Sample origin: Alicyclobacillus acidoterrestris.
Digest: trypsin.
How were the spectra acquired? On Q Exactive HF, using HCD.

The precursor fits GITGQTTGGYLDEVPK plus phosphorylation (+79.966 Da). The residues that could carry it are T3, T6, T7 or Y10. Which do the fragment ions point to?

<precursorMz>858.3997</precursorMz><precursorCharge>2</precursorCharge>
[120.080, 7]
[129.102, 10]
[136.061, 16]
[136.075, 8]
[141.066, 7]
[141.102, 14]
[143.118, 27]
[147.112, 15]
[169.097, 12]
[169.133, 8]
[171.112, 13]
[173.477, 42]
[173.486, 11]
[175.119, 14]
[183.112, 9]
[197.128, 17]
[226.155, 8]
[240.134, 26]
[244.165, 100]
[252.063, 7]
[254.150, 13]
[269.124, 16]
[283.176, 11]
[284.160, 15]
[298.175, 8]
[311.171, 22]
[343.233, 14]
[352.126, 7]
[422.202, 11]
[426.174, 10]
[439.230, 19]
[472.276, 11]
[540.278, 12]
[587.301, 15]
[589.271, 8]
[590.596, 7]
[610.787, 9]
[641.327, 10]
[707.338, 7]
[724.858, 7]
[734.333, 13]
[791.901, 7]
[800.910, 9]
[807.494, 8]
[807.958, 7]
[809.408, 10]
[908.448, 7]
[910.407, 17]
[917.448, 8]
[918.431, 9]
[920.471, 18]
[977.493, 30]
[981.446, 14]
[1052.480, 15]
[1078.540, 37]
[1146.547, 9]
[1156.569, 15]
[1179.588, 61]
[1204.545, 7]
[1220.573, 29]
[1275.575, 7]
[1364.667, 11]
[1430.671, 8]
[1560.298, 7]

It sits on T3: GIT[Phospho]GQTTGGYLDEVPK. Agreement with b3 at 352.126, y11 at 1179.588 and y13 at 1364.667 is found for T3 but not for T6. Checked against y10 at 1078.540, y11 at 1179.588 and y13 at 1364.667: T3 fits, no fit for T7. Judged by y9 at 977.493, y10 at 1078.540 and y11 at 1179.588, the fit is to T3 and not to Y10.

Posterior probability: 0.99
Ion assignments:
129.102: y1-H2O
136.075: imm(Y)
143.118: a2
147.112: y1
169.133: internal VP-CO
171.112: b2
197.128: internal VP
226.155: y2-H2O
244.165: y2
254.150: b3-H3PO4
311.171: b4-H3PO4
343.233: y3
352.126: b3
439.230: b5-H3PO4
472.276: y4
540.278: b6-H3PO4
587.301: y5
641.327: b7-H3PO4
809.408: precursor-H3PO4++
918.431: b10-H3PO4
920.471: y8
977.493: y9
1078.540: y10
1146.547: b12-H3PO4
1179.588: y11
1275.575: b13-H3PO4
1364.667: y13